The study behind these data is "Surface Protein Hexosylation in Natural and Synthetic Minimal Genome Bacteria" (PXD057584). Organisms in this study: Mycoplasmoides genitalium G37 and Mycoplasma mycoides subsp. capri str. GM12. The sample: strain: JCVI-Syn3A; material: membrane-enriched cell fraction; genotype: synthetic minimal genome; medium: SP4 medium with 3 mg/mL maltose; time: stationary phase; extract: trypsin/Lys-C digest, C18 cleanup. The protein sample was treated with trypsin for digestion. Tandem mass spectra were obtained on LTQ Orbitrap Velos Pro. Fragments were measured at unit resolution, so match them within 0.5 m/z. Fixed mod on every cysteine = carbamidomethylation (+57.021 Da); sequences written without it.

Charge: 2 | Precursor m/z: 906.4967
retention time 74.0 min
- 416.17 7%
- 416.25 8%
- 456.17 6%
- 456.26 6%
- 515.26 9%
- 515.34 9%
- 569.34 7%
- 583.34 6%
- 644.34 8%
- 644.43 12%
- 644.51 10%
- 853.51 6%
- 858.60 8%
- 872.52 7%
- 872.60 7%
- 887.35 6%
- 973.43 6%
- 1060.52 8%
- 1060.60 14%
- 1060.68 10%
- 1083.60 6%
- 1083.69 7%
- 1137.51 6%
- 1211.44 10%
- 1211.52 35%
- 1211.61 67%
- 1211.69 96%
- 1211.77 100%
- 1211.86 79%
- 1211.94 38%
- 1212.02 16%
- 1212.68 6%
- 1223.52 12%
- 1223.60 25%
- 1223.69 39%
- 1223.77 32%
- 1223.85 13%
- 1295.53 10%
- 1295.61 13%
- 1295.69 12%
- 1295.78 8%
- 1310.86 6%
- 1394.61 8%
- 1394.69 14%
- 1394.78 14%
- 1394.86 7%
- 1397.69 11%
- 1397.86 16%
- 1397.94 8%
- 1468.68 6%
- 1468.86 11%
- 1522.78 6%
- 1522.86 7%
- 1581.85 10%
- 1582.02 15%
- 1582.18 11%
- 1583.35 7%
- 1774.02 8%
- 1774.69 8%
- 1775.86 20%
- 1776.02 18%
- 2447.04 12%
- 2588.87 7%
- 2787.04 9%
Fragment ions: 644.43 (y5), 872.52 (y7 +LD), 1211.77 (y10 +PIE), 1310.86 (y11 +V), 1397.86 (y12 +S), 1468.86 (y13 +A), 1582.02 (y14 +L), 583.34 (b6-H2O)
Interpretation: TELASVPIELDQVNRK
Confidence in the match: probable
Lower-ranked matches: -
Modifications: none | Monoisotopic mass: 1810.9789 Da | Mass error: -0.0 ppm | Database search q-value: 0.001 | Observed mass: 1810.979 Da | Order taken from the database: T1-E2, P7-E9, L10-D11, Q12-K16